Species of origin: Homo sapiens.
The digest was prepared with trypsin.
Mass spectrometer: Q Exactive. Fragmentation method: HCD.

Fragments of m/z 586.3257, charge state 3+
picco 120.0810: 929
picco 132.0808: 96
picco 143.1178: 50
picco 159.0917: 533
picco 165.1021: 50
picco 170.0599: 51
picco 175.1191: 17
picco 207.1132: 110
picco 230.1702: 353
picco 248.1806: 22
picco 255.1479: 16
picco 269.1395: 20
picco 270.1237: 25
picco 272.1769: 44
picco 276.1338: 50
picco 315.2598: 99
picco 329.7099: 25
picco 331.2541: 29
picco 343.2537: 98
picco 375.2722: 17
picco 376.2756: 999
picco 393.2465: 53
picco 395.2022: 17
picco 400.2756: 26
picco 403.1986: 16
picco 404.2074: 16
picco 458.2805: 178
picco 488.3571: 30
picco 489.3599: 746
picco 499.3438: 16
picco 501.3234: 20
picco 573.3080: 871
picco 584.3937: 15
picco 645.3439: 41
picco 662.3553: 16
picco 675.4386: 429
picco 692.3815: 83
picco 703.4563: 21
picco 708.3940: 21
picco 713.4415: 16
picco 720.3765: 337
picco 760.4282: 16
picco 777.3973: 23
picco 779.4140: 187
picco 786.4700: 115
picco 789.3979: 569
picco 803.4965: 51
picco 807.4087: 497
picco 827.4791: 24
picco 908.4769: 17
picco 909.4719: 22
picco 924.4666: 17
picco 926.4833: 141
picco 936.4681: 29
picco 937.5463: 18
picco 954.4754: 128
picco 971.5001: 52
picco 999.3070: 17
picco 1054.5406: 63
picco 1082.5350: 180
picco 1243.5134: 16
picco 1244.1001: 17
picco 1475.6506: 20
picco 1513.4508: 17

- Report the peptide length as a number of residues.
  Residues: 10.

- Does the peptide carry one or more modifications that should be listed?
  Yes. To report: a TMT 6/10/11-plex tag on the N-terminus and a TMT 6/10/11-plex tag on K10.

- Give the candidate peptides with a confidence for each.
  [+229.1629]-IDDFSFQWLK[+229.1629]
Chance of being right: 99%
Other candidates: none

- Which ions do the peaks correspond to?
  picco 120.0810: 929 [Imm-F]
picco 132.0808: 96 [unknown]
picco 143.1178: 50 [unknown]
picco 159.0917: 533 [Imm-W]
picco 165.1021: 50 [unknown]
picco 170.0599: 51 [unknown]
picco 175.1191: 17 [unknown]
picco 207.1132: 110 [unknown]
picco 230.1702: 353 [whole tag]
picco 248.1806: 22 [unknown]
picco 255.1479: 16 [unknown]
picco 269.1395: 20 [unknown]
picco 270.1237: 25 [unknown]
picco 272.1769: 44 [unknown]
picco 276.1338: 50 [internal-FQ]
picco 315.2598: 99 [a1]
picco 329.7099: 25 [y3-NH3(2+)]
picco 331.2541: 29 [unknown]
picco 343.2537: 98 [b1]
picco 375.2722: 17 [unknown]
picco 376.2756: 999 [y1]
picco 393.2465: 53 [unknown]
picco 395.2022: 17 [unknown]
picco 400.2756: 26 [unknown]
picco 403.1986: 16 [unknown]
picco 404.2074: 16 [unknown]
picco 458.2805: 178 [b2]
picco 488.3571: 30 [unknown]
picco 489.3599: 746 [y2]
picco 499.3438: 16 [unknown]
picco 501.3234: 20 [unknown]
picco 573.3080: 871 [b3]
picco 584.3937: 15 [unknown]
picco 645.3439: 41 [unknown]
picco 662.3553: 16 [unknown]
picco 675.4386: 429 [y3]
picco 692.3815: 83 [a4]
picco 703.4563: 21 [unknown]
picco 708.3940: 21 [unknown]
picco 713.4415: 16 [unknown]
picco 720.3765: 337 [b4]
picco 760.4282: 16 [unknown]
picco 777.3973: 23 [unknown]
picco 779.4140: 187 [a5]
picco 786.4700: 115 [y4-NH3]
picco 789.3979: 569 [b5-H2O]
picco 803.4965: 51 [y4]
picco 807.4087: 497 [b5]
picco 827.4791: 24 [unknown]
picco 908.4769: 17 [unknown]
picco 909.4719: 22 [unknown]
picco 924.4666: 17 [unknown]
picco 926.4833: 141 [a6]
picco 936.4681: 29 [b6-H2O]
picco 937.5463: 18 [unknown]
picco 954.4754: 128 [b6]
picco 971.5001: 52 [unknown]
picco 999.3070: 17 [unknown]
picco 1054.5406: 63 [a7]
picco 1082.5350: 180 [b7]
picco 1243.5134: 16 [unknown]
picco 1244.1001: 17 [unknown]
picco 1475.6506: 20 [unknown]
picco 1513.4508: 17 [unknown]
Likely also present: [+229.1629]-VAIAENLLDVIK[+229.1629]/3 at m/z 586.04, with b2 400.2756, b4 584.3937, y4 703.4563, b5 713.4415, b6 827.4791